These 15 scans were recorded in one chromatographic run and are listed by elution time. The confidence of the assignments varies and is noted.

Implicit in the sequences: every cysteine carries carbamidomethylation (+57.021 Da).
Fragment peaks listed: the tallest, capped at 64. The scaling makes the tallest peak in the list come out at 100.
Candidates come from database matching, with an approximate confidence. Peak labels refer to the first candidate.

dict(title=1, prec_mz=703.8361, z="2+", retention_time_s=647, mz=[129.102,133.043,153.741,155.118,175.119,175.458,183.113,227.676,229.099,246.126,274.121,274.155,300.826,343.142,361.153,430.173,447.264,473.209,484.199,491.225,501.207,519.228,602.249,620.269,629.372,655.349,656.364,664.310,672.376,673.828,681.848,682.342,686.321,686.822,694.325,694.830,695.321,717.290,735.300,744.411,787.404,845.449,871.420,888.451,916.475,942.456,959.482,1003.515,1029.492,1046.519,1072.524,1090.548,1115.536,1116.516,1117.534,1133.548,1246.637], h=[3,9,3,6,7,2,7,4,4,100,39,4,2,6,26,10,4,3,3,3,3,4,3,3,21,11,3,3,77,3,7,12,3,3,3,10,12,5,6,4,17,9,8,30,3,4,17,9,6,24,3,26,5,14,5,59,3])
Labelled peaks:
- y1, 175.12
- y3, 447.26
- y5, 672.38
- y6, 787.40
- y7, 888.45
- y8, 959.48
- y9, 1046.52
- y10, 1133.55
- y11, 1246.64
- b2, 274.12
- b3, 361.15
- b5, 519.23
- b6, 620.27
- b7, 735.30
- y5-NH3, 655.35
- y7-NH3, 871.42
- y8-NH3, 942.46
- y9-NH3, 1029.49
- y10-H2O, 1115.54
- y10-NH3, 1116.52
- b3-H2O, 343.14
- b4-H2O, 430.17
- b5-H2O, 501.21
- b7-H2O, 717.29
- a1, 133.04
- a2, 246.13
- a5, 491.23
- precursor-H2O++, 694.83
- precursor-NH3++, 695.32
First choice: CLSSATDPQTK[+43.0058]R
Probability correct: 90%
Mods: carbamylation on K11; Share of listed intensity explained: 77%; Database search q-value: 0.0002; From protein: Protein transport protein Sec31A (SEC31A, O94979); Precursor neutral mass: 1405.658 Da

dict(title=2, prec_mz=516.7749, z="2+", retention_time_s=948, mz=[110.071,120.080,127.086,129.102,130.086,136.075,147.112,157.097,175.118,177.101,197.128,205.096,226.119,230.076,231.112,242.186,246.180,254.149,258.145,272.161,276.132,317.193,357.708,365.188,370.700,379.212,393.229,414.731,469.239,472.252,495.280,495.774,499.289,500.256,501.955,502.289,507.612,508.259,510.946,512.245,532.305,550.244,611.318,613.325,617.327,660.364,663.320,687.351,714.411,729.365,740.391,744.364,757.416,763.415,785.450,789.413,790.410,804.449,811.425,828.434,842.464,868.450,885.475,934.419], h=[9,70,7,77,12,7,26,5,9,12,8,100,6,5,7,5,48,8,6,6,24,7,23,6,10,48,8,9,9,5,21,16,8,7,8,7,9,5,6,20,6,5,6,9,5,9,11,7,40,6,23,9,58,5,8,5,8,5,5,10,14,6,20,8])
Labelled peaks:
- y1, 147.11
- y2, 246.18
- y4, 532.31
- y5, 660.36
- y6, 757.42
- y6++, 379.21
- y7++, 414.73
- y8, 885.48
- b2, 205.10
- b3, 276.13
- y1-H2O, 129.10
- y1-NH3, 130.09
- y4-NH3++, 258.15
- y6-NH3, 740.39
- y6-NH3++, 370.70
- y7-NH3, 811.43
- y8-NH3, 868.45
- a2, 177.10
- precursor-NH3++, 508.26
- internal-PQ, 226.12
- internal-PQK[+43.0058]D, 512.25
- F immonium, 120.08
First choice: FGAPQK[+43.0058]DVK
Probability correct: 90%
Mods: carbamylation on K6; Share of listed intensity explained: 61%; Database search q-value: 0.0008; From protein: Trifunctional enzyme subunit alpha, mitochondrial (HADHA, P40939); Precursor neutral mass: 1031.535 Da

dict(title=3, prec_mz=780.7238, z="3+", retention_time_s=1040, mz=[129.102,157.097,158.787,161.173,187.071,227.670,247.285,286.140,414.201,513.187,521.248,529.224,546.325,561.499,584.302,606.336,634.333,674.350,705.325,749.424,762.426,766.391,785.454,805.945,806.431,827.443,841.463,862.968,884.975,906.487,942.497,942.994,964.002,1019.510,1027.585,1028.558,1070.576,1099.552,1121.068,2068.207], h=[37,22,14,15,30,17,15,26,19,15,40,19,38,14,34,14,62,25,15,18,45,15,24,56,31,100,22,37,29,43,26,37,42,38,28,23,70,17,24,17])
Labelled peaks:
- y7, 785.45
- y10, 1070.58
- y15++, 827.44
- y16++, 862.97
- y17++, 906.49
- y18++, 964.00
- y21++, 1121.07
- b2, 157.10
- b3, 286.14
- b4, 414.20
- b5, 529.22
- y19-NH3++, 1019.51
- a2, 129.10
- internal-GE, 187.07
- internal-PTQEK, 584.30
First choice: VGEQDSAPTQEKPTSPGK[+43.0058]AIEK
Probability correct: 30%
Precursor neutral mass: 2339.150 Da

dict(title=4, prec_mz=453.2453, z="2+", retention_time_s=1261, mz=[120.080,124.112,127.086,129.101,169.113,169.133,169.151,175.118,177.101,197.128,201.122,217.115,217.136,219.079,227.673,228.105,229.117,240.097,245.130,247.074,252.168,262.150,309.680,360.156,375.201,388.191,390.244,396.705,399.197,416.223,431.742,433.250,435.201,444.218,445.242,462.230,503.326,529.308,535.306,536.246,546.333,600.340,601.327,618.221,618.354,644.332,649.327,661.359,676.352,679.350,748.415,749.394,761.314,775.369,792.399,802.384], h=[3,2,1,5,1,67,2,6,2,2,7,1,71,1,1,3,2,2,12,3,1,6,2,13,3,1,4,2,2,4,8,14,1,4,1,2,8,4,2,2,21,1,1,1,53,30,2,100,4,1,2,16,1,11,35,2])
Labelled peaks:
- y1, 175.12
- y2, 262.15
- y3, 433.25
- y4, 546.33
- y5, 661.36
- y6, 792.40
- y6++, 396.71
- b2, 245.13
- b3, 360.16
- y3-NH3, 416.22
- y4-NH3, 529.31
- y6-NH3, 775.37
- y6-NH3++, 388.19
- a2, 217.14
- internal-DI-CO, 201.12
- internal-MD-CO, 219.08
- internal-DI, 229.12
- internal-MD, 247.07
First choice: LMDIK[+43.0058]SR
Probability correct: 90%
Mods: carbamylation on K5; Share of listed intensity explained: 56%; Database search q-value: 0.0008; From protein: Keratin, type I cytoskeletal 19 (KRT19, P08727); Precursor neutral mass: 904.476 Da

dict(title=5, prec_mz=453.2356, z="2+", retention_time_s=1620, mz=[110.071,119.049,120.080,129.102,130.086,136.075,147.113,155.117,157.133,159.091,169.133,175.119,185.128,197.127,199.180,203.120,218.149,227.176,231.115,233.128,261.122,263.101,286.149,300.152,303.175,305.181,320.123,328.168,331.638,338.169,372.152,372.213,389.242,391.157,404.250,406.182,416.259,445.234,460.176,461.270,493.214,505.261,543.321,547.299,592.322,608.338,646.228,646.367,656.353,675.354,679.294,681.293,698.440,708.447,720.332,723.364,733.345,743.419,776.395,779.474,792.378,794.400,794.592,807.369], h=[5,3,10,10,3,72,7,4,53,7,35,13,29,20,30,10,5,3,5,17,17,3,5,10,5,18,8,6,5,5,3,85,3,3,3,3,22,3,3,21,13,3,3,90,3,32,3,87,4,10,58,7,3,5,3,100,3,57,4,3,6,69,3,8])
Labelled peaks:
- y1, 175.12
- y3, 406.18
- y4, 493.21
- y5, 679.29
- y6, 792.38
- b2, 227.18
- y5-NH3++, 331.64
- a2, 199.18
- W immonium, 159.09
First choice: IIWSACR
Probability correct: 80%
Precursor neutral mass: 904.457 Da

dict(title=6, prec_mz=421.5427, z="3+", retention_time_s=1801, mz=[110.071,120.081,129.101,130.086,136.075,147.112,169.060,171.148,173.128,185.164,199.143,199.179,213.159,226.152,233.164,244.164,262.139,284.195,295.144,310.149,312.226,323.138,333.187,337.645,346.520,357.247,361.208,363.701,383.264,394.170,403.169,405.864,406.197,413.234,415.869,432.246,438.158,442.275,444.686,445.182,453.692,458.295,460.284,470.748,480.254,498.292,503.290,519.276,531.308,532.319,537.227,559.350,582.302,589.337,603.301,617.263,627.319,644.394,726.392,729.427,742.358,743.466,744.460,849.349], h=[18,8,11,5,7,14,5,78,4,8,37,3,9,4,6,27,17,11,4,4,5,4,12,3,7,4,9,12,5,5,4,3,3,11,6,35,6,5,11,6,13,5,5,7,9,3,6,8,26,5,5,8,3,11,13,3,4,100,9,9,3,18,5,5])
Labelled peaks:
- y1, 147.11
- y2, 244.16
- y3, 357.25
- y4, 458.30
- y5, 589.34
- y6, 726.39
- y6++, 363.70
- y7++, 413.23
- y8++, 470.75
- y9++, 519.28
- y9+++, 346.52
- y11++, 603.30
- b2, 169.06
- b4, 323.14
- b5, 438.16
- b6, 537.23
- b7++, 337.65
- b8++, 403.17
- b9++, 453.69
- y1-H2O, 129.10
- y1-NH3, 130.09
- y2-H2O, 226.15
- b9-H2O++, 444.69
- precursor-NH3+++, 415.87
- H immonium, 110.07
First choice: GE[-18.0106]GPDVHMTLPK
Probability correct: 90%
Mods: dehydration on E2; Share of listed intensity explained: 31%; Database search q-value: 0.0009; From protein: Neuroblast differentiation-associated protein AHNAK (AHNAK, Q09666); Precursor neutral mass: 1261.606 Da

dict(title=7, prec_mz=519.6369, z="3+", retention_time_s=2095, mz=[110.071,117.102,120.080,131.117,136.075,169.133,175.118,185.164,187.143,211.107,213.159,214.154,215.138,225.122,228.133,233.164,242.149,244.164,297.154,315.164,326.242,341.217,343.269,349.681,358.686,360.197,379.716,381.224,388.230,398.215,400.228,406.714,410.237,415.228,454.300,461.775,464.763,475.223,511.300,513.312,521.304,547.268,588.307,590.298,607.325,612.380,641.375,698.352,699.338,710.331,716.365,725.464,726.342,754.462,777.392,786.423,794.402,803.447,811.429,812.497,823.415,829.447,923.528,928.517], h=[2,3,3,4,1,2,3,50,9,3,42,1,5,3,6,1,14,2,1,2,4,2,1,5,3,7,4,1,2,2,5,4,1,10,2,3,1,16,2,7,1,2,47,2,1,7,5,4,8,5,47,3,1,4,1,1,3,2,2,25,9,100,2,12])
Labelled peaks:
- y2, 244.16
- y3, 381.22
- y5, 641.38
- y6, 754.46
- b3, 242.15
- b6, 607.33
- b8, 803.45
- b6-NH3, 590.30
- b8-NH3, 786.42
- a3, 214.15
- H immonium, 110.07
- F immonium, 120.08
First choice: IGAHGK[+43.0058]PVIFLHPK
Probability correct: 25%
Precursor neutral mass: 1555.889 Da

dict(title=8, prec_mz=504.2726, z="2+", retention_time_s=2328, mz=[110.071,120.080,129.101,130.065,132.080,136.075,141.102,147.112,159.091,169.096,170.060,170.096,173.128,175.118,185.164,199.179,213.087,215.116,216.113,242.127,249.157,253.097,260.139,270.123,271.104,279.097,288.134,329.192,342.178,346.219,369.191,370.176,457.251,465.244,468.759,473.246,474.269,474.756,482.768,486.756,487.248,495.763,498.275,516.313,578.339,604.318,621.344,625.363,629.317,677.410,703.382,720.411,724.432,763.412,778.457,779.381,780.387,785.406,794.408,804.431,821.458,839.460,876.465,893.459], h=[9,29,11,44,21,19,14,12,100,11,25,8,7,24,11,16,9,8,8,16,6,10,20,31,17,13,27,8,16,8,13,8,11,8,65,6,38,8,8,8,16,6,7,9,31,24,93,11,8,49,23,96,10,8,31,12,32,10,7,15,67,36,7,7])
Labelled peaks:
- y1, 175.12
- y2, 346.22
- y3, 474.27
- y4, 621.34
- y5, 720.41
- y6, 821.46
- b2, 288.13
- y2-NH3, 329.19
- y3-NH3, 457.25
- y4-NH3, 604.32
- y5-NH3, 703.38
- y6-NH3, 804.43
- b2-H2O, 270.12
- b3-H2O, 369.19
- a2, 260.14
- precursor-NH3++, 495.76
- F immonium, 120.08
- W immonium, 159.09
First choice: WTVFQK[+43.0058]R
Probability correct: 90%
Mods: carbamylation on K6; Share of listed intensity explained: 47%; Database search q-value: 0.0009; Precursor neutral mass: 1006.531 Da

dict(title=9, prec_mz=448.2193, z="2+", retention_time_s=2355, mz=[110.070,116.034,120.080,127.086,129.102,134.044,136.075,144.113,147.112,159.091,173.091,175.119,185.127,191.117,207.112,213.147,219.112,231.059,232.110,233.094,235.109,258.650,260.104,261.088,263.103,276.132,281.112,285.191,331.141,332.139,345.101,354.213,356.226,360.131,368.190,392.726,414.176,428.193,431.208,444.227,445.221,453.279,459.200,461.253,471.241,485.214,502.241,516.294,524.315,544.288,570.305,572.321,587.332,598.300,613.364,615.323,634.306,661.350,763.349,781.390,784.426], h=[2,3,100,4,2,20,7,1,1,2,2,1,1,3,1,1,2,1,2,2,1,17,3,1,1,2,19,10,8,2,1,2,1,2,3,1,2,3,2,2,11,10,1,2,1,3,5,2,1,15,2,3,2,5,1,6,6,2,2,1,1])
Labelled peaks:
- y1, 134.04
- y2, 281.11
- b2, 285.19
- b3, 445.22
- b4, 544.29
- b5, 615.32
- y1-H2O, 116.03
- y2-H2O, 263.10
- b3-NH3, 428.19
- b5-NH3, 598.30
- a4, 516.29
- a5, 587.33
- internal-AF-CO, 191.12
- internal-AF, 219.11
- internal-CV-CO, 232.11
- internal-CV, 260.10
- internal-CVA, 331.14
- internal-K[+43.0058]C, 332.14
- internal-K[+43.0058]CV, 431.21
- internal-K[+43.0058]CVA, 502.24
- F immonium, 120.08
First choice: IK[+43.0058]CVAFD
Probability correct: 55%
Other candidates: [+43.0058]-IKCVAFD (confidence 35%)
From protein: Galectin-1 (LGALS1, P09382); Precursor neutral mass: 894.424 Da

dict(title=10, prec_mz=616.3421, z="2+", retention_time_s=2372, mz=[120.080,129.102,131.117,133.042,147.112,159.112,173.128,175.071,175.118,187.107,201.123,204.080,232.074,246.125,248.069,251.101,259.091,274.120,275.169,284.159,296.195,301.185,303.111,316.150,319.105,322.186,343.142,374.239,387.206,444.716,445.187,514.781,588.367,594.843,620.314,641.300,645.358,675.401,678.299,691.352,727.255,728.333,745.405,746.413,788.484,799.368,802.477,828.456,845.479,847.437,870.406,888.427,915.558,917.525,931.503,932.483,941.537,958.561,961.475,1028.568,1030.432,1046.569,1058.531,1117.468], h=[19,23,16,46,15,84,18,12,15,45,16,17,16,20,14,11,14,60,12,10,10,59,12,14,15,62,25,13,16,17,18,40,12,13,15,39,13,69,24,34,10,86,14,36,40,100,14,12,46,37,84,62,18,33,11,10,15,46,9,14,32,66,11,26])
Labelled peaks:
- y1, 175.12
- y5, 645.36
- y6, 746.41
- y7, 845.48
- y8, 958.56
- b2, 274.12
- b3, 387.21
- y7-NH3, 828.46
- y8-NH3, 941.54
- a2, 246.13
- C(cam) immonium, 133.04
First choice: ICIVTK[+43.0058]EGIR
Probability correct: 90%
Mods: carbamylation on K6; Share of listed intensity explained: 18%; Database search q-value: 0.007; From protein: Proteasome subunit beta type-1 (PSMB1, P20618); Precursor neutral mass: 1230.670 Da

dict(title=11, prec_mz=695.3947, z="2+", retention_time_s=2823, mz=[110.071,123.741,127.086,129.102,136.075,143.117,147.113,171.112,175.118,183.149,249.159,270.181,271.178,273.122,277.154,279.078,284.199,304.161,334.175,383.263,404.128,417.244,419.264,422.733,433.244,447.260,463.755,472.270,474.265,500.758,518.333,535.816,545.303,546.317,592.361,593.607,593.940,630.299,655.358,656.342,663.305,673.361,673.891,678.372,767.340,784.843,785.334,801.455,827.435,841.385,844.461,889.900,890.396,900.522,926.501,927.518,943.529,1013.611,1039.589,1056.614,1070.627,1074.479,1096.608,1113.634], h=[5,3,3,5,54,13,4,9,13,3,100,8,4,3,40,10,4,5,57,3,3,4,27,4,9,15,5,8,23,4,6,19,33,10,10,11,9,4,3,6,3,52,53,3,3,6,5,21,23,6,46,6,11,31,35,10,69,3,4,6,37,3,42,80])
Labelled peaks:
- y1, 175.12
- y2, 304.16
- y3, 417.24
- y4, 474.27
- y5, 545.30
- y6, 673.36
- y7, 844.46
- y7++, 422.73
- y8, 943.53
- y8++, 472.27
- y9, 1056.61
- y10, 1113.63
- b2, 277.15
- b3, 334.18
- b4, 447.26
- y7-NH3, 827.44
- y8-NH3, 926.50
- y8-NH3++, 463.76
- y9-NH3, 1039.59
- y10-NH3, 1096.61
- a2, 249.16
- a4, 419.26
- internal-IG-CO, 143.12
- internal-IG, 171.11
- internal-GIV, 270.18
- internal-VK[+43.0058], 271.18
- internal-IGIV, 383.26
- Y immonium, 136.08
First choice: YIGIVK[+43.0058]QAGLER
Probability correct: 90%
Mods: carbamylation on K6; Share of listed intensity explained: 70%; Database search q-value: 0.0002; From protein: Heterogeneous nuclear ribonucleoprotein F (HNRNPF, P52597); Precursor neutral mass: 1388.775 Da

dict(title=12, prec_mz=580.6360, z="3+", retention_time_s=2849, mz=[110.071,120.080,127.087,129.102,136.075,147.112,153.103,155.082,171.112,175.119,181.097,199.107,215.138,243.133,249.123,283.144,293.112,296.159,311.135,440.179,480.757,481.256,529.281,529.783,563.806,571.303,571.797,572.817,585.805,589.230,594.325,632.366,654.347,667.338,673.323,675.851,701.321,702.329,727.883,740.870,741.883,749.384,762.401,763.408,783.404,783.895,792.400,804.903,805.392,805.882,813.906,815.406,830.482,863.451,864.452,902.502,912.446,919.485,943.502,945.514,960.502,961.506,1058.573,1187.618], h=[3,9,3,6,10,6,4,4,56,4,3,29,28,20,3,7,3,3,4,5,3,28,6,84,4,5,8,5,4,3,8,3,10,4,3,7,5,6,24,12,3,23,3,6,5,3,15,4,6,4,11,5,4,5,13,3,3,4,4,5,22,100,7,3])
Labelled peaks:
- y1, 175.12
- y6, 830.48
- y7, 945.51
- y9++, 594.33
- y10++, 675.85
- y11++, 749.38
- y12++, 813.91
- b2, 243.13
- y9-NH3++, 585.81
- y10-NH3++, 667.34
- y11-NH3++, 740.87
- y12-H2O++, 804.90
- y12-NH3++, 805.39
- a2, 215.14
- internal-EFY, 440.18
- F immonium, 120.08
- Y immonium, 136.08
First choice: IEFYELDKK[+43.0058]ENIR
Probability correct: 45%
Other candidates: IEFYELDK[+43.0058]KENIR (confidence 40%)
From protein: Phosphomannomutase 2 (PMM2, O15305); Precursor neutral mass: 1738.886 Da

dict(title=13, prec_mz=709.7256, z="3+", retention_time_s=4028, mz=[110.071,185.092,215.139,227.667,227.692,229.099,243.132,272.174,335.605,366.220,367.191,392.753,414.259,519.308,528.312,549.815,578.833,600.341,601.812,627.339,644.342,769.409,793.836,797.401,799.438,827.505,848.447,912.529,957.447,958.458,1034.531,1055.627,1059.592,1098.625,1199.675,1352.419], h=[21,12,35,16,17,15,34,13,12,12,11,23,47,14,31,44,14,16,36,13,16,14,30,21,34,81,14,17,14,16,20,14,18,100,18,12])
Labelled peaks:
- y7, 827.51
- y7++, 414.26
- y10, 1098.63
- y10++, 549.82
- y11, 1199.68
- y11++, 600.34
- b2, 243.13
- b6, 627.34
- b8-H2O, 797.40
- a2, 215.14
- internal-SP, 185.09
First choice: LESPTVSTLTPSSPGK[+43.0058]LLTR
Probability correct: 35%
Precursor neutral mass: 2126.155 Da

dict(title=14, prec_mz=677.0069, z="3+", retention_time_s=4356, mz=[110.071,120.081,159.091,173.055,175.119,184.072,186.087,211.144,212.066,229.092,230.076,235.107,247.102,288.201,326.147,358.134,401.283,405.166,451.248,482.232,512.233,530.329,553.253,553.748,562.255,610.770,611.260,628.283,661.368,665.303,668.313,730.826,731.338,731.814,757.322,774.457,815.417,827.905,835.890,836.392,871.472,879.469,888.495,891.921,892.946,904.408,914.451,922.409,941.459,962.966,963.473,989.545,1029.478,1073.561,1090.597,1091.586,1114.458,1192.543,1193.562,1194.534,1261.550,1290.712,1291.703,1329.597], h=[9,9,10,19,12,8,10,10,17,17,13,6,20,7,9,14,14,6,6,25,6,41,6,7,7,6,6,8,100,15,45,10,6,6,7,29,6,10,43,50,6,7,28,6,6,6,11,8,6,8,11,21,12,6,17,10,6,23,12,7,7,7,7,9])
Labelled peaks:
- y1, 175.12
- y2, 288.20
- y3, 401.28
- y4, 530.33
- y5, 661.37
- y6, 774.46
- y7, 888.50
- y8, 989.55
- y9, 1090.60
- y11, 1290.71
- y14++, 815.42
- b2, 229.09
- b11++, 628.28
- y7-NH3, 871.47
- y9-NH3, 1073.56
- b2-NH3, 212.07
- b7-NH3++, 405.17
- b8-NH3, 922.41
- b9-NH3++, 512.23
- b10-H2O++, 562.26
- H immonium, 110.07
First choice: NNK[+43.0058]DSHSLTTNIMEILR
Probability correct: 90%
Mods: carbamylation on K3; Share of listed intensity explained: 41%; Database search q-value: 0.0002; From protein: Fibrinogen alpha chain (FGA, P02671); Precursor neutral mass: 2027.999 Da

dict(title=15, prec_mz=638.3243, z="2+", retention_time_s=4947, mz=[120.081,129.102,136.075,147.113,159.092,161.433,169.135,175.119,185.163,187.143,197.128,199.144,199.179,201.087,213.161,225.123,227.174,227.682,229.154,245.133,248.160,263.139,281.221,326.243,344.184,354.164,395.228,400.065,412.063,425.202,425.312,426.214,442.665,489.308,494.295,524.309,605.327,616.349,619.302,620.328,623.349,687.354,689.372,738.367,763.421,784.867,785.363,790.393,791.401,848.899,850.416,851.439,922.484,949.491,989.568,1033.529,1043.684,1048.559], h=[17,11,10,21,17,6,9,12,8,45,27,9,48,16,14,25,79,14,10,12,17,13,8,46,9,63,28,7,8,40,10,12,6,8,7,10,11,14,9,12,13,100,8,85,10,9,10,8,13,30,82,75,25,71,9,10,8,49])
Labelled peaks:
- y1, 147.11
- y2, 248.16
- y3, 395.23
- y4, 494.30
- y5, 623.35
- y6, 738.37
- y7, 851.44
- y8, 922.48
- y9, 1033.53
- b3, 354.16
- b4, 425.20
- y1-H2O, 129.10
- y5-H2O, 605.33
- b2-H2O, 225.12
- F immonium, 120.08
First choice: ELE[-18.0106]ALDEVFTK
Probability correct: 45%
Other candidates: E[-18.0106]LEALDEVFTK (confidence 45%)
From protein: Neudesin (NENF, Q9UMX5); Precursor neutral mass: 1274.634 Da

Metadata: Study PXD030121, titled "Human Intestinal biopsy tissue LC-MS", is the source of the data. Organism: Homo sapiens. Proteomic analysis of colon biopsy tissue from ulcerative colitis patients, comparing responders and non-responders to infliximab, and severe versus mild disease without infliximab history. The aim is to identify candidate drug targets and predictors of non-response to infliximab. Conditions of this sample: material: colon biopsy tissue; clinical group: severe ulcerative colitis; treatment: none (no infliximab history). The protein sample was treated with trypsin for digestion. These are HCD spectra acquired on Orbitrap Exploris 480.